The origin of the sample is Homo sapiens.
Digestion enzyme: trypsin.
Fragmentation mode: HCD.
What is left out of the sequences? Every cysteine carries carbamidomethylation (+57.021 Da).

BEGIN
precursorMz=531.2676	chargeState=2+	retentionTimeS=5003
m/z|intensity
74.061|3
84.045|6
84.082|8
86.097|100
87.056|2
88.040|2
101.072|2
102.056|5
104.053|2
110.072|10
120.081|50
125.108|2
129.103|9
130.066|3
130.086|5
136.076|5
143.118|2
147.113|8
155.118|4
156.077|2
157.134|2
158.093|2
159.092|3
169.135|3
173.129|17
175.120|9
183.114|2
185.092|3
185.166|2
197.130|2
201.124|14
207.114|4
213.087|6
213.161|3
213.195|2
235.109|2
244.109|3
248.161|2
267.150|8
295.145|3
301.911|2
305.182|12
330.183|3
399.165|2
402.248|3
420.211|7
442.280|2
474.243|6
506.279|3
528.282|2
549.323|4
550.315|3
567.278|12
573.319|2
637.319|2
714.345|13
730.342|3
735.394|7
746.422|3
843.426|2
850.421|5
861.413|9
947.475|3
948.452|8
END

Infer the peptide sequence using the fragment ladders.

The precursor's neutral mass is 1060.521 Da, given m/z 531.2676 and charge 2+.

The y-ion series, read from the C-terminus, with a start of 19.018 (water plus a proton):
y1 147.113: +128.095 = K
y2 248.161: +101.048 = T
y3 305.182: +57.021 = G
y4 420.211: +115.029 = D
y5 567.278: +147.067 = F
y6 714.345: +147.067 = F
y7 861.413: +147.068 = F
y8 948.452: +87.039 = S
Last y -> MH+ (whole peptide): 113.08 = L/I

LSFFFDGTK is the matched peptide, and its calculated mass is 1060.523 Da. The mass differences alone cannot distinguish L from I.

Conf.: secure
Assignments:
| m/z | ion |
|---|---|
| 147.113 | y1 |
| 248.161 | y2 |
| 305.182 | y3 |
| 420.211 | y4 |
| 567.278 | y5 |
| 714.345 | y6 |
| 861.413 | y7 |
| 948.452 | y8 |
| 201.124 | b2 |
| 129.103 | y1-H2O |
| 130.086 | y1-NH3 |
| 183.114 | b2-H2O |
| 330.183 | b3-H2O |
| 173.129 | a2 |
| 207.114 | int SF-CO |
| 235.109 | int SF |
| 267.150 | int FF-CO |
| 295.145 | int FF |
| 74.061 | immonium T |
| 84.082 | immonium K-NH3 |
| 86.097 | immonium L/I |
| 88.040 | immonium D |
| 120.081 | immonium F |
Likely interfering peptide: IPDWFLNR, 2+, precursor 530.78. Ions: y1 175.120, y3 402.248, y5 735.394, y6 850.421, y7 947.475